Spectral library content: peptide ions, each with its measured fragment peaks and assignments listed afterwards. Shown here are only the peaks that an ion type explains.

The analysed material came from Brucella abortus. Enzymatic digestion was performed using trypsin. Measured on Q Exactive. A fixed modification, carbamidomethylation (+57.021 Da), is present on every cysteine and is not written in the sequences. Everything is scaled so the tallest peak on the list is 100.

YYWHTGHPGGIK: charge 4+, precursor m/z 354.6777
-----
129.1030; 11 (y1-H2O)
136.0762; 100 (Imm-Y)
155.0824; 4 (internal PG)
159.0922; 12 (Imm-W)
195.0880; 3 (internal GH)
212.1034; 13 (internal PGG)
236.1503; 20 (y5²⁺)
260.1973; 2 (y2)
299.1394; 7 (a2)
317.2182; 2 (y3)
322.1557; 7 (internal YW-CO)
324.1460; 5 (internal WH)
325.1860; 5 (internal PGGI)
350.1533; 1 (internal YW)
374.2405; 13 (y4)
383.7131; 3 (y8²⁺)
433.1951; 4 (internal HTGH)
443.2423; 8 (y9-H2O²⁺)
452.2436; 4 (y9²⁺)
471.2934; 20 (y5)
487.2115; 1 (internal YWH)
536.7731; 2 (y10-NH3²⁺)
626.2838; 1 (b11-H2O²⁺)
665.3740; 4 (y7)
766.4246; 7 (y8)
-----
Reliability: 0.99